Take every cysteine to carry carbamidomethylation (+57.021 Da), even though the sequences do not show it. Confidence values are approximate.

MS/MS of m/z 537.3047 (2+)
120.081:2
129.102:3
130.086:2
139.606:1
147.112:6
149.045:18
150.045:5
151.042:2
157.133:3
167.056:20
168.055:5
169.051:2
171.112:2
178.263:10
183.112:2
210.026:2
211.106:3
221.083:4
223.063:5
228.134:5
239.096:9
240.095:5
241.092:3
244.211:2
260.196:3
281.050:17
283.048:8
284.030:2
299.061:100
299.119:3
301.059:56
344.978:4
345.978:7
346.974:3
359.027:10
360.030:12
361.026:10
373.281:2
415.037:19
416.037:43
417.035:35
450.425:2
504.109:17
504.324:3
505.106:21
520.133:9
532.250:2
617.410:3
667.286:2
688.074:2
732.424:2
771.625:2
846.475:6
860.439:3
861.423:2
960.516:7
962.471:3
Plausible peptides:
  LNNDIMLIK (75%)
  LNNDIMLLK (15%)
These differ only by I and L, which have the same mass.
Observed mass: 1072.595 Da
Fragment assignments (top candidate):
| m/z | ion |
|---|---|
| 129.102 | y1-H2O |
| 130.086 | y1-NH3 |
| 147.112 | y1 |
| 211.106 | b2-NH3 |
| 228.134 | b2 |
| 260.196 | y2 |
| 373.281 | y3 |
| 504.324 | y4 |
| 617.410 | y5 |
| 732.424 | y6 |
| 846.475 | y7 |
| 960.516 | y8 |

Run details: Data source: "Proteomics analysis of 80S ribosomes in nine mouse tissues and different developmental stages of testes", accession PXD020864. Sample species: Mus musculus. Recorded for this sample: material: brain; time: adult; extract: 80S ribosome (monosome) proteins. The protein sample was treated with trypsin for digestion. Mass spectrometer Orbitrap Fusion Lumos, fragmentation HCD.